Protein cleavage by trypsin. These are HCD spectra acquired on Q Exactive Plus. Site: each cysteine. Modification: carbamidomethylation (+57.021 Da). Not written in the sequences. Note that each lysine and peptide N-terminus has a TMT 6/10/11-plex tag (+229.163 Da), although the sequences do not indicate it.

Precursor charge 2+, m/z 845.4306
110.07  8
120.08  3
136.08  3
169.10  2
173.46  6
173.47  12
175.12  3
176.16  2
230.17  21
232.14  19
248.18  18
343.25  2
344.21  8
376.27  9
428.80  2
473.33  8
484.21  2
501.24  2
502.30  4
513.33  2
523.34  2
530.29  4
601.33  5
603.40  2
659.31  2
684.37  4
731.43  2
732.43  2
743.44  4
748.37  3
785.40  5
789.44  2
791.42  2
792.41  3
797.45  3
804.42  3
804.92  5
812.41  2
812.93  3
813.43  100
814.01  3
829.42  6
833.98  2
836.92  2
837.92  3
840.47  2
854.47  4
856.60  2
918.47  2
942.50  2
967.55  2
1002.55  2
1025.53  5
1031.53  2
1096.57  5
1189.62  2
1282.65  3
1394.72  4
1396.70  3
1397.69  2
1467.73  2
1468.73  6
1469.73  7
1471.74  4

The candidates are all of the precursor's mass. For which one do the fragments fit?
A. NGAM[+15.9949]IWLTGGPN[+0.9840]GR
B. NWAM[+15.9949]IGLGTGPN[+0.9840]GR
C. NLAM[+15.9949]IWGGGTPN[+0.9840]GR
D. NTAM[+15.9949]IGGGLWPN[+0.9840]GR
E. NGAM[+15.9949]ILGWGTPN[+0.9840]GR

B, i.e. NWAM[+15.9949]IGLGTGPN[+0.9840]GR. Count the b and y ions that match: 7 for A, 12 for B, 4 for C, 3 for D and 3 for E.

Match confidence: 0.98
Fragment ions: prec-CH4SO++ = 813.43, intact tag = 230.17, y2 = 232.14, b1 = 344.21, y9 = 829.42, b3 = 601.33, y11-CH4SO = 1025.53, y12-CH4SO = 1096.57, b12-CH4SO = 1394.72, a2 = 502.30, b2 = 530.29, b6-CH4SO = 854.47, b4-CH4SO = 684.37, y1 = 175.12, b5-CH4SO = 797.45, y13-CH4SO = 1282.65, b4 = 748.37, prec-NH3++ = 836.92, b9 = 1189.62, y5 = 501.24, y7 = 659.31, y10 = 942.50, y5-NH3 = 484.21, b6 = 918.47